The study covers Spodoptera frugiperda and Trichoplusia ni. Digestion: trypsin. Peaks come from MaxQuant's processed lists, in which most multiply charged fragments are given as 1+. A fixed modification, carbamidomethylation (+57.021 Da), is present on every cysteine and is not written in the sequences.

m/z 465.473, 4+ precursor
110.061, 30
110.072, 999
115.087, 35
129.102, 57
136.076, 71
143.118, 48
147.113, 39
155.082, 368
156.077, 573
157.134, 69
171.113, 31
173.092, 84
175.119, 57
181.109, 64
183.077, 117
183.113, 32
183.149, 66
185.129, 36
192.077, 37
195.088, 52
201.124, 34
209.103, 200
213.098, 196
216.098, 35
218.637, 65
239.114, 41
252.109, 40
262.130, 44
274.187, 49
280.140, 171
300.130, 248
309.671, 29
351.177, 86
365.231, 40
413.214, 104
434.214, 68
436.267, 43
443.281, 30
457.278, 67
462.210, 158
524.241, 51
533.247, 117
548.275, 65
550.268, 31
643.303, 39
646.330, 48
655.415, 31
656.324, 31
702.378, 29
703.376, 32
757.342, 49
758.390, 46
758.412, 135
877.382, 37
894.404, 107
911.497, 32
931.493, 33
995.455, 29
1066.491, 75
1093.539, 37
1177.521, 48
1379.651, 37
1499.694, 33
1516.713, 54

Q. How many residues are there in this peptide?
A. Length: 18 residues.

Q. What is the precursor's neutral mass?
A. 1857.863 Da, obtained as 4 × (m/z − 1.00728).

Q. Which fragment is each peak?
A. {"y1 +H": 156.077, "y2 +G": 213.098, "y3 +S": 300.130, "y4 +I": 413.214, "y6 +TE": 643.303, "y7 +N": 757.342, "y8 +H": 894.404, "y9 +T": 995.455, "y10 +A": 1066.491, "y13 +AIE": 1379.651, "y14 +H": 1516.713, "y2-H2O": 195.088, "y5-H2O": 524.241, "y8-NH3": 877.382, "y11-H2O": 1177.521, "y14-NH3": 1499.694, "b2-H2O": 183.077, "b5-H2O": 462.210, "b6-H2O": 533.247, "b7-H2O": 646.330, "a2": 173.092, "int AI-CO": 157.134, "int AH-CO": 181.109, "int IS-H2O": 183.113, "int AI": 185.129, "int IS": 201.124, "int AH": 209.103, "int NT": 216.098, "int TH": 239.114, "int HN": 252.109, "int AAH": 280.140, "int AAAH": 351.177, "imm(H)": 110.072}

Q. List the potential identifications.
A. EAAAHAIEATHNTEISGH
How sure: 99%

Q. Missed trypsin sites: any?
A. None.

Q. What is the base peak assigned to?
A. m/z 110.072 is imm(H): the immonium ion of histidine.

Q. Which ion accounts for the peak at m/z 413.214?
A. m/z: 413.214 | Ion: y4 | Description: the last 4 residues (ISGH), charge 1+